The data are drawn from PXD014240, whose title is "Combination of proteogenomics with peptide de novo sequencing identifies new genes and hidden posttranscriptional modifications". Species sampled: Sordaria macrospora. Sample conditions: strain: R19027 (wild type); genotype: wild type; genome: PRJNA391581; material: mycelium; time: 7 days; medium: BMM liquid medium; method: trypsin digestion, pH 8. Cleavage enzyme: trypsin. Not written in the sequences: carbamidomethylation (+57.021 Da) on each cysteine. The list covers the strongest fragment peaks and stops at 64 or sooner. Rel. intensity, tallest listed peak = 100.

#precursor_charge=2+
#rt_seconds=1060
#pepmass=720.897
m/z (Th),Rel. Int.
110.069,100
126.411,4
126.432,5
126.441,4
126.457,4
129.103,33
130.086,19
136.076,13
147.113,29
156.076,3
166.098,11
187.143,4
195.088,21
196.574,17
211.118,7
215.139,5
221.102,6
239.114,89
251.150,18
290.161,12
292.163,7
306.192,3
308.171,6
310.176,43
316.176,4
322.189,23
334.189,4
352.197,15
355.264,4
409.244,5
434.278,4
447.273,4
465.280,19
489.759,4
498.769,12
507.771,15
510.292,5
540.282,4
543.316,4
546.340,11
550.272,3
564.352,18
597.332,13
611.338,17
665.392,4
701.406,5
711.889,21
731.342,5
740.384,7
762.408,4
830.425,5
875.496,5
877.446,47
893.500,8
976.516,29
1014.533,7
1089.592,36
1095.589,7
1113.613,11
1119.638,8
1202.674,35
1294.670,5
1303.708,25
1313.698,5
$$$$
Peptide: HTILVHETTVYK (confidence 0.99)
Backbone bonds with an ion: 11 of 11; Measured neutral mass: 1439.779 Da
Peak annotations: y1 at 147.113, y2 at 310.176, y3 at 409.244, y4 at 510.292, y5 at 611.338, y6 at 740.384, y7 at 877.446, y8 at 976.516, y9 at 1089.592, y10 at 1202.674, y11 at 1303.708, b2 at 239.114, b3 at 352.197, b4 at 465.280, b5 at 564.352, b6 at 701.406, b11 at 1294.670, y1-H2O at 129.103, y1-NH3 at 130.086, y2-H2O at 292.163, b2-H2O at 221.102, b3-H2O at 334.189, b4-H2O at 447.273, b5-H2O at 546.340, b9-H2O at 1014.533, b9-H2O++ at 507.771, b10-H2O at 1113.613, a2 at 211.118, precursor-H2O++ at 711.889, internal-TI-CO at 187.143, internal-TI at 215.139, immonium H at 110.069, immonium Y at 136.076